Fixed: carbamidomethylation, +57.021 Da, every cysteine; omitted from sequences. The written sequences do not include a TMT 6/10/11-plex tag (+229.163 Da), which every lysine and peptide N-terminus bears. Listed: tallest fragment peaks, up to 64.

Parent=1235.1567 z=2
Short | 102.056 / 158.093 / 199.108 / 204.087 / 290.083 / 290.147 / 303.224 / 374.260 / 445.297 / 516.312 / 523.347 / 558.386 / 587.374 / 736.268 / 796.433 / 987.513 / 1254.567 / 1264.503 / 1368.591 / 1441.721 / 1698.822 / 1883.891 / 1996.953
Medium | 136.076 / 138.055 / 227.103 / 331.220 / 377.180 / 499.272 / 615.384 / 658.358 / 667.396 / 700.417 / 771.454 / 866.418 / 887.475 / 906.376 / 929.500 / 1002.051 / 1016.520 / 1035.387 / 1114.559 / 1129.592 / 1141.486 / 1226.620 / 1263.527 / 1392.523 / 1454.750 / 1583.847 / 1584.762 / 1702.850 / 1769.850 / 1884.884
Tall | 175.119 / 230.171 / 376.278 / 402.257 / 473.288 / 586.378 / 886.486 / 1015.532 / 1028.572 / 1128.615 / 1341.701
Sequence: TAAINADELPTDVAGGEVLLDR - very strong, 99%
Elemental formula: C103[13C]4H178N27[15N]O38
Theoretical neutral mass: 2468.2961 Da
Share of listed intensity explained: 60%
Precursor neutral mass: 2468.299 Da
Order not shown by the fragments: P10-D12, A14-E17
Explained peaks:
E immonium	102.06
y1-17	158.09
y1	175.12
internal PT	199.11
cleaved tag	230.17
y2	290.15
a1	303.22
b1	331.22
a2	374.26
b2	402.26
a3	445.30
b3	473.29
y4	516.31
a4	558.39
b4	586.38
y5	615.38
b5	700.42
b6	771.45
b7	886.49
y9	929.50
b8	1015.53
y10	1028.57
b9	1128.62
precursor-17^2+	1226.62
y13	1341.70
b12	1441.72
y15	1583.85

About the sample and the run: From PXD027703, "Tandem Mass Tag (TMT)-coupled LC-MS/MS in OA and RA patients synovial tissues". The sample is from Homo sapiens. Sample details: run type: fraction series; material: synovial tissue; mixed groups: rheumatoid arthritis pools and osteoarthritis pools; extract: high pH reversed-phase peptide fraction. Peptides were generated by digestion with trypsin. Fragmentation was carried out by HCD, with Q Exactive as the instrument.